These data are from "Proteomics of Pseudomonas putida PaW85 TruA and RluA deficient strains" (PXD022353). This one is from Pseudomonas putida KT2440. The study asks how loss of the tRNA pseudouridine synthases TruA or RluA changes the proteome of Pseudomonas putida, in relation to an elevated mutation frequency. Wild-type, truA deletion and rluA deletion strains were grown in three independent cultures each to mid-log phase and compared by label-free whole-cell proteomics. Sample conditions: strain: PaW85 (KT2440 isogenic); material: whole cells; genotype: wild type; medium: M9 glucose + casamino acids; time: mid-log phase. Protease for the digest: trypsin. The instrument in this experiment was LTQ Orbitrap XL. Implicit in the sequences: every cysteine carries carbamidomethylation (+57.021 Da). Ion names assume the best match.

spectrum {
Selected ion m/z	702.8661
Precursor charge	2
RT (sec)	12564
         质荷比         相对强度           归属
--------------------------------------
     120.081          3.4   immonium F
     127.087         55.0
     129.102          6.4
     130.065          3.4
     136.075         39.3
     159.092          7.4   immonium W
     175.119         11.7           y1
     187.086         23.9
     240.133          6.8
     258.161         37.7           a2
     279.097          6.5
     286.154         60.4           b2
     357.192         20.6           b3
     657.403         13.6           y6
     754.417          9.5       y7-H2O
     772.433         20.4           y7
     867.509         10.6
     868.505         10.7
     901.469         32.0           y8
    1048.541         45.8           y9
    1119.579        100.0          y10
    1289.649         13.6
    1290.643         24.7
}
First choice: VWAFEDALQAVR (prob. 0.99)
Bonds covered: 6 of 11 | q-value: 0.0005 | From protein: ADP-ribose pyrophosphatase (nudF, Q88DA8) | Residues: 170-181 | Precursor neutral mass: 1403.718 Da